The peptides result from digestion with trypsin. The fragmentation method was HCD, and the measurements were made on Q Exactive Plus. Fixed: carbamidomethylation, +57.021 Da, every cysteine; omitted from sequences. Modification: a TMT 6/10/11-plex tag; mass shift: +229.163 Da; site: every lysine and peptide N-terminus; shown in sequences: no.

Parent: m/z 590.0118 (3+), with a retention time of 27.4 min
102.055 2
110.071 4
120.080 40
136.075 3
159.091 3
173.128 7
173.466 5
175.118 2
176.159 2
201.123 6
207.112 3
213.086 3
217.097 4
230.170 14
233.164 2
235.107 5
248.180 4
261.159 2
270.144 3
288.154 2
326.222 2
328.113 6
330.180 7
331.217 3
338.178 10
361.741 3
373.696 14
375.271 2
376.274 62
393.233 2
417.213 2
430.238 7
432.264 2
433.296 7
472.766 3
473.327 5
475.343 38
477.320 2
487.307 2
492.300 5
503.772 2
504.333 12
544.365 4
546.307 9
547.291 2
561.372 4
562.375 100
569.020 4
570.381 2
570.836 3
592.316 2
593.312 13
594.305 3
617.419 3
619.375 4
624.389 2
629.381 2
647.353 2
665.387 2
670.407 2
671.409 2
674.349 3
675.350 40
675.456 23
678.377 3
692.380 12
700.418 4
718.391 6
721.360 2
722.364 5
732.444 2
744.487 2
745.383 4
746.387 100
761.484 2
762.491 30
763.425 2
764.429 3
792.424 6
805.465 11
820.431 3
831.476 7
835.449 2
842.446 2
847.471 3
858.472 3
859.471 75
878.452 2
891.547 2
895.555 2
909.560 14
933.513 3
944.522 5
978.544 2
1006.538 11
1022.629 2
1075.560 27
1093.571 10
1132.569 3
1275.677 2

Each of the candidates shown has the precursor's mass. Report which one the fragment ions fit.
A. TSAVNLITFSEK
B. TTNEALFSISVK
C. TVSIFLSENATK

Final answer: B, TTNEALFSISVK.

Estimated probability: 0.99
Peaks accounted for: {"immonium E": 102.055, "immonium F": 120.080, "int. SI-CO": 173.128, "int. SI": 201.123, "int. FS-CO": 207.112, "int. FS-H2O": 217.097, "intact tag": 230.170, "int. LF-CO": 233.164, "int. FS": 235.107, "int. LF": 261.159, "int. SIS-H2O": 270.144, "int. SIS": 288.154, "b1+": 331.217, "y1+": 376.274, "b2+": 432.264, "y2+": 475.343, "y3-H2O+": 544.365, "b3+": 546.307, "y3+": 562.375, "a4+": 647.353, "b4+": 675.350, "y4+": 675.456, "a5+": 718.391, "b5+": 746.387, "y5+": 762.491, "a6+": 831.476, "b6-NH3+": 842.446, "b6+": 859.471, "y6-H2O+": 891.547, "y6+": 909.560, "a7+": 978.544, "b7+": 1006.538, "b8-H2O+": 1075.560, "b8+": 1093.571, "b10-H2O+": 1275.677}